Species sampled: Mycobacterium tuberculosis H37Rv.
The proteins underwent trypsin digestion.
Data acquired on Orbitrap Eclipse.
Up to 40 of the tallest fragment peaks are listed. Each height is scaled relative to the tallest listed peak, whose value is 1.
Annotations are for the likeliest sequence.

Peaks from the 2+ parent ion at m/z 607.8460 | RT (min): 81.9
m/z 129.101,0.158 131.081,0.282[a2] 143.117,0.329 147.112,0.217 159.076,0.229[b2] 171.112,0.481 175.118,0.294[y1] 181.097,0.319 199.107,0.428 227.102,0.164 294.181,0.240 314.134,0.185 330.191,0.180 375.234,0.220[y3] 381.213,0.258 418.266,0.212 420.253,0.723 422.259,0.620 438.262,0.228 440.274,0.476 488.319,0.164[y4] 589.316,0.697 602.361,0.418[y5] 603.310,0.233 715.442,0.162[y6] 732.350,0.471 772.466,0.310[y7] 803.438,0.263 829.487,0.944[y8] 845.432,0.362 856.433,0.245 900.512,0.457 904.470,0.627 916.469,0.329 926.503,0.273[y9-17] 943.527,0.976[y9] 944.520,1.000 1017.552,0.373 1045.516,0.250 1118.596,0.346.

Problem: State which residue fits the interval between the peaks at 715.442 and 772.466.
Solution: The peaks are 57.024 apart, matching glycine (G) with residue mass 57.021.

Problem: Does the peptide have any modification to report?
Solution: Modifications to report: none.

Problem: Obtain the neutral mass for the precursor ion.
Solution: Computed: 1213.677 Da. Method: (m/z − 1.00728) × 2.

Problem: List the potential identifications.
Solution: SALNGGLNLSIR
Estimated probability: 99%
Probable co-eluting peptide: GLEALEAEVER [z=2] - b2 171.112, y5 603.310, y6 732.350, y7 845.432, y8 916.469, y9 1045.516